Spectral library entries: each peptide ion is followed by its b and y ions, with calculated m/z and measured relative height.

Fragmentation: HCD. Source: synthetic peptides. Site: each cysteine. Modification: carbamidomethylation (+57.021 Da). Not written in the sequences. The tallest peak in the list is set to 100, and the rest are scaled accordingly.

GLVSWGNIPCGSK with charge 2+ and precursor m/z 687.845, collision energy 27
(147.113 3) y1
(171.113 22) b2
(234.145 1) y2
(270.181 19) b3
(291.166 6) y3
(357.213 13) b4
(451.197 4) y4
(509.742 10) y9++
(543.293 4) b5
(548.250 100) y5
(553.258 5) y10++
(600.314 1) b6
(602.793 5) y11++
(659.335 1) y12++
(661.334 9) y6
(714.357 1) b7
(775.377 11) y7
(827.441 6) b8
(832.398 66) y8
(1018.477 25) y9
(1105.510 41) y10
(1204.578 4) y11

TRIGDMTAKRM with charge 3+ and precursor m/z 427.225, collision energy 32
(150.058 2) y1
(253.149 4) y4++
(258.156 7) b2
(272.148 1) b5++
(303.673 7) y5++
(306.159 7) y2
(369.193 6) y6++
(428.262 5) b4
(434.254 23) y3
(505.292 45) y4
(543.289 100) b5
(565.809 2) b10++
(606.339 38) y5
(674.329 22) b6
(737.380 3) y6
(775.377 2) b7

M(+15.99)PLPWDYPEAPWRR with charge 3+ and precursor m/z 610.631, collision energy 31
(175.119 4) y1
(245.095 16) b2
(307.680 1) y4++
(343.198 9) y5++
(358.180 19) b3
(407.720 1) y6++
(455.232 1) b4
(456.246 4) y7++
(537.778 38) y8++
(595.291 8) y9++
(614.352 1) y4
(641.312 1) b5
(685.389 2) y5
(688.331 9) y10++
(736.857 100) y11++
(756.339 1) b6
(793.399 9) y12++
(814.432 1) y6
(841.926 9) y13++
(911.485 2) y7
(919.402 1) b7
(1074.548 1) y8
(1145.497 1) b9
(1189.575 1) y9
(1375.654 1) y10

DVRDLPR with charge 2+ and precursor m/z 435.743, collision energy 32
(175.119 7) y1
(215.103 2) b2
(243.619 1) b4++
(272.172 5) y2
(300.161 1) b5++
(328.696 3) y5++
(371.204 7) b3
(378.230 100) y6++
(385.256 16) y3
(486.231 12) b4
(500.283 8) y4
(599.315 6) b5
(656.384 1) y5
(696.367 1) b6

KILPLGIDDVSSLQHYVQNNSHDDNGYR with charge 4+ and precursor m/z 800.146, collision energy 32
(175.119 86) y1
(242.186 20) b2
(338.182 9) y2
(355.270 60) b3
(395.204 13) y3
(438.683 27) y7++
(509.247 100) y4
(573.580 8) y14+++
(624.274 49) y5
(709.806 17) y12++
(739.301 46) y6
(791.337 19) y13++
(859.867 37) y14++
(876.359 36) y7
(878.392 13) y23+++
(948.438 25) y25+++
(963.391 25) y8
(965.567 10) b9
(1067.470 27) y18++
(1077.434 11) y9
(1117.005 15) y19++
(1191.477 18) y10
(1232.031 17) y21++
(1317.084 17) y23++
(1319.536 34) y11
(1373.626 15) y24++
(1418.604 35) y12
(1581.668 12) y13

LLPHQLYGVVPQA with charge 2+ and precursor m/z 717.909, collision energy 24
(218.114 3) y2
(227.175 1) b2
(315.166 100) y3
(414.235 10) y4
(461.287 1) b4
(511.295 2) b9++
(560.829 2) b10++
(570.325 1) y6
(589.346 1) b5
(604.825 2) y11++
(609.356 1) b11++
(673.385 1) b12++
(702.430 4) b6
(733.388 1) y7
(865.493 5) b7
(922.515 3) b8
(1021.583 22) b9
(1120.651 84) b10
(1208.642 1) y11

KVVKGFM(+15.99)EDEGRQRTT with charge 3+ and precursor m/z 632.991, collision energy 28
(120.066 3) y1
(228.171 21) b2
(327.239 16) b3
(359.701 14) y6++
(424.223 55) y7++
(455.334 12) b4
(481.736 8) y8++
(505.273 2) y4
(590.289 33) b10++
(693.309 8) y11++
(721.820 91) y12++
(785.868 58) y13++
(835.402 100) y14++
(847.438 4) y7
(884.936 32) y15++
(935.502 3) b8
(1050.529 7) b9
(1179.571 2) b10

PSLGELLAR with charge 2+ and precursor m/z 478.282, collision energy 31
(175.119 7) y1
(185.092 33) b2
(246.156 4) y2
(298.176 3) b3
(355.198 2) b4
(359.240 6) y3
(386.240 1) y7++
(472.324 16) y4
(484.240 2) b5
(597.324 1) b6
(601.367 10) y5
(658.388 74) y6
(710.408 1) b7
(771.472 66) y7
(781.445 1) b8
(858.504 100) y8

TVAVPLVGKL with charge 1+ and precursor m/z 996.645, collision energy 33
(201.123 36) b2
(260.197 9) y2
(272.160 74) b3
(317.218 19) y3
(371.229 17) b4
(416.287 22) y4
(581.366 13) b6
(626.424 100) y6
(725.492 7) y7
(796.529 6) y8